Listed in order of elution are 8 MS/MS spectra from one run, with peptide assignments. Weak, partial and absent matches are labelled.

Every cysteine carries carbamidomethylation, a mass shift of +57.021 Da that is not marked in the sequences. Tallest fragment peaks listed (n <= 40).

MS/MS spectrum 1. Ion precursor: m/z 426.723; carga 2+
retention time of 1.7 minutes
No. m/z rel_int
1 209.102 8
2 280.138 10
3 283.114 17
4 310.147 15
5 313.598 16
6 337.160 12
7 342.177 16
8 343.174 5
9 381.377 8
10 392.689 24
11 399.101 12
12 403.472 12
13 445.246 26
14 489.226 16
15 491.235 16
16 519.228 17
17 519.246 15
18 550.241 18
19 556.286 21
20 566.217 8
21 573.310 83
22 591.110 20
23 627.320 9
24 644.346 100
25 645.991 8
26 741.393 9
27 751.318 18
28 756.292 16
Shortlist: {"AHAQAAGAR": 0.90}
Elemental formula: C34H57N15O11; Protein: Transposase (CCNA_02674, A0A0H3CCQ4)
Matched peaks:
644.346 → y7
573.310 → y6
445.246 → y5
556.286 → y6-NH3
342.177 → int. AQAA
337.160 → int. HAQ
280.138 → b3
627.320 → y7-NH3
209.102 → b2

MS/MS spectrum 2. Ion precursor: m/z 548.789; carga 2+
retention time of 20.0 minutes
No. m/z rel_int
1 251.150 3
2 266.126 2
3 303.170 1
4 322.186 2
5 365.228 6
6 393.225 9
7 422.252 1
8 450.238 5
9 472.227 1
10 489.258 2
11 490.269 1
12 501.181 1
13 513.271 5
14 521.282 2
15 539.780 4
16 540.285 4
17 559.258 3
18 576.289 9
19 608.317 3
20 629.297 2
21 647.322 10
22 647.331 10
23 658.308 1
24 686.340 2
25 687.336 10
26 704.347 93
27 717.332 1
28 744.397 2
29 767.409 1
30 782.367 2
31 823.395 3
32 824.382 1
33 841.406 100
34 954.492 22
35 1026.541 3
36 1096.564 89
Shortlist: {"AAIHGASWGAR": 0.99}
Elemental formula: C48H73N17O13; Protein: Killing protein CdzD (cdzD, A0A0H3J1I9)
Matched peaks:
841.406 → y8
704.347 → y7
1096.564 → prec
954.492 → y9
647.322 → y6
576.289 → y5
393.225 → b4
365.228 → a4
513.271 → y10 2+
540.285 → prec-H2O 2+ isotope
539.780 → prec-H2O 2+
251.150 → int. IH
823.395 → y8-H2O
559.258 → y5-NH3
608.317 → b7
322.186 → int. AIH
489.258 → y4
521.282 → b6
686.340 → y7-H2O
266.126 → int. HGA
824.382 → y8-NH3
472.227 → y4-NH3

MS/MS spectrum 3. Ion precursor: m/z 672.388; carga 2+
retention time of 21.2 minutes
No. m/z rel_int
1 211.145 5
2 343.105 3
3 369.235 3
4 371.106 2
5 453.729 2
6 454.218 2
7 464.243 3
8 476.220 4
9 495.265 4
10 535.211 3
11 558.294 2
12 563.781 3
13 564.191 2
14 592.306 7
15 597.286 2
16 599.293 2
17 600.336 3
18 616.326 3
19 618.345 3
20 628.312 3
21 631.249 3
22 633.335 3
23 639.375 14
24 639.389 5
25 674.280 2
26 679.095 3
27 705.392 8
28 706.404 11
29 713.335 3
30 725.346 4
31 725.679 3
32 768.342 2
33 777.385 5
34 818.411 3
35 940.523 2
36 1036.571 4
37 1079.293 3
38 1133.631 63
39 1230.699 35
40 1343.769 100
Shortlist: {"LPPPKGDPNAPLK": 0.90}
Elemental formula: C62H102N16O17; Protein: Elongation factor 4 (lepA, B8H2Z7)
Matched peaks:
1343.769 → prec
1133.631 → y11
1230.699 → y12
705.392 → b7
592.306 → int. PPPKGD
211.145 → b2
639.389 → y6
1036.571 → y10

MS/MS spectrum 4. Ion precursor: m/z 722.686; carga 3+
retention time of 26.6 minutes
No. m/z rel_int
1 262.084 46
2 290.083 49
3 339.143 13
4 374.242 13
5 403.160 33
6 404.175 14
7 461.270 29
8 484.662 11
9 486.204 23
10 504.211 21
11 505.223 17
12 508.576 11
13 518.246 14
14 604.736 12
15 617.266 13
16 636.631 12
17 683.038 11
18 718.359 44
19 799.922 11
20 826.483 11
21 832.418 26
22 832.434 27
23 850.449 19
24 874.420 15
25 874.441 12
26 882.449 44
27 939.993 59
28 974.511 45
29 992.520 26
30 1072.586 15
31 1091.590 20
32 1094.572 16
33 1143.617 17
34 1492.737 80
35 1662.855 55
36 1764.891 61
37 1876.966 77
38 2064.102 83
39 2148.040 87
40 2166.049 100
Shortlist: {"CELTGIGPM(+15.99)VGHNVSHSNIK": 0.90}
Elemental formula: C90H148N28O30S2; Protein: Large ribosomal subunit protein bL28 (rpmB, B8H0R5)
Matched peaks:
2166.049 → prec
1492.737 → y14
1876.966 → y18
1662.855 → y16
290.083 → b2
262.084 → a2
718.359 → y13 2+
882.449 → y17 2+
403.160 → b3
461.270 → y4
486.204 → b4-H2O
504.211 → b4
850.449 → y17-CH4SO 2+
339.143 → int. HSN
374.242 → y3

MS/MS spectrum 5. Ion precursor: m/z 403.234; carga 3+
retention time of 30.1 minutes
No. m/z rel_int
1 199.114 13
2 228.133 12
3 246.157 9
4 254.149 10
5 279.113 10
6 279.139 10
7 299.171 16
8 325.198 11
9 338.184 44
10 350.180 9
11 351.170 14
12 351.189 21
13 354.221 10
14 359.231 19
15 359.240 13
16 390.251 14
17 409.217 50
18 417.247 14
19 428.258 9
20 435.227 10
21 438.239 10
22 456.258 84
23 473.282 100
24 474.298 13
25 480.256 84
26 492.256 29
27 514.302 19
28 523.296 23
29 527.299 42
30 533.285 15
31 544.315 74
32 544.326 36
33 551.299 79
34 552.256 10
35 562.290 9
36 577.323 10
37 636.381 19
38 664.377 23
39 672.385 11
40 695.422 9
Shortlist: {"SLHAAALANLAR": 0.99}
Elemental formula: C52H90N18O15; Protein: Tetratricopeptide repeat family protein (CCNA_01479, A0A0H3C7F9)
Matched peaks:
473.282 → y4
456.258 → y4-NH3
480.256 → b5
551.299 → b6
544.315 → y5
409.217 → b4
338.184 → b3
527.299 → y5-NH3
664.377 → b7
523.296 → a6
636.381 → a7
299.171 → int. LAN
533.285 → b6-H2O
359.240 → y3
228.133 → int. NL
246.157 → y2

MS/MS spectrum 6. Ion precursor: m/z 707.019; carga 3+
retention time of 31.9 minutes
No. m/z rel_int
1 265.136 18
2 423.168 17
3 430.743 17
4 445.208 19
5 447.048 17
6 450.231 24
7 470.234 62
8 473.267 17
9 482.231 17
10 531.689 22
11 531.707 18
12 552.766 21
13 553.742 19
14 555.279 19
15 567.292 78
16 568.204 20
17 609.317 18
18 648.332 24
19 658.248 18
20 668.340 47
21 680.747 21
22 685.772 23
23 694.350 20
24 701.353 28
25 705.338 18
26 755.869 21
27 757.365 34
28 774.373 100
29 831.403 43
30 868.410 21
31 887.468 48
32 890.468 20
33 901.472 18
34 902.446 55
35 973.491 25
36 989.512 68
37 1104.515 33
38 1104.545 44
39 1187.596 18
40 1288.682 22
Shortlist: {"MRVESTAITDIAYTPEHGK": 0.90}
Elemental formula: C91H147N25O31S; Protein: KTSC domain protein (CCNA_00127, A0A0H3C3U1)
Matched peaks:
567.292 → y5
989.512 → b9
470.234 → y4
902.446 → y8
668.340 → y6
1104.545 → b10
831.403 → y7
757.365 → b7-H2O
701.353 → prec-NH3 3+
1288.682 → b12
552.766 → b10 2+
609.317 → b11 2+

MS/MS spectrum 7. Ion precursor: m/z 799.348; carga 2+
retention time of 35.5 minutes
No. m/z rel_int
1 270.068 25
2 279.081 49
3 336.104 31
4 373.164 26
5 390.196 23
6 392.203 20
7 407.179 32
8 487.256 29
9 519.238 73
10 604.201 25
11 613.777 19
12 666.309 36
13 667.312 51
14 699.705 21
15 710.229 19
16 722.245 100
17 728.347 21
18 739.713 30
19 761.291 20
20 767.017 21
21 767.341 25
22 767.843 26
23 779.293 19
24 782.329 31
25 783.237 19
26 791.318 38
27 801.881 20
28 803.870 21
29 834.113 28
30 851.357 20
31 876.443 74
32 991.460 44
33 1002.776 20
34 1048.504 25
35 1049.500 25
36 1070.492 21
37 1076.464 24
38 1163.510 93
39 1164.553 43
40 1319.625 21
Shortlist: {"M(+15.99)MGVDGDPLFENEK": 0.50, "MM(+15.99)GVDGDPLFENEK": 0.45}
Protein: Iron-sulfur cluster carrier protein (CCNA_02180, A0A0H3CBE0)
Matched peaks (top candidate):
722.245 → b7
1163.510 → y10
876.443 → y7
519.238 → y4
279.081 → b2
991.460 → y8
666.309 → y5
336.104 → b3
487.256 → int. PLFE
767.843 → prec-CH4SO 2+ isotope
373.164 → y3-NH3
1049.500 → y9 isotope
767.341 → prec-CH4SO 2+
1048.504 → y9
390.196 → y3
1319.625 → y12

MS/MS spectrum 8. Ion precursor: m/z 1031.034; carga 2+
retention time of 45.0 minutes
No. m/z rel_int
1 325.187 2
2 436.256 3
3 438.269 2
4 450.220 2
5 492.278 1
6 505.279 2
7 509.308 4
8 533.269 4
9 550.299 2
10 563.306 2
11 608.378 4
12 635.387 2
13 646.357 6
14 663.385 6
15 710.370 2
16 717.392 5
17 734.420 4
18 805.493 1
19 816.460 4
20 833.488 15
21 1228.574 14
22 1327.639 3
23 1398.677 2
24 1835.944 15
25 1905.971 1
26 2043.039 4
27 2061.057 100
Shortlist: {"GPAPLNLAVPEYEFLSDTK": 0.99}
Elemental formula: C95H145N21O30; Protein: Ubiquinol-cytochrome c reductase iron-sulfur subunit (CCNA_00505, A0A0H3C5K1)
Matched peaks:
2061.057 → prec
1835.944 → y16
833.488 → b9
1228.574 → y10
646.357 → b7-NH3
663.385 → b7
717.392 → b8-NH3
734.420 → b8
533.269 → b6-NH3
509.308 → int. PLNLA
816.460 → b9-NH3
608.378 → int. PLNLAV
1327.639 → y11
436.256 → b5
1398.677 → y12
550.299 → b6
325.187 → int. PLN
563.306 → y5
450.220 → y4
438.269 → int. PLNL
635.387 → a7
710.370 → y6
805.493 → a9

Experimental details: The sample analysed here came from Caulobacter vibrioides NA1000. Experimental condition: strain: NA1000; material: whole cells. The enzyme used for digestion was trypsin. Mass spectrometer: timsTOF Pro.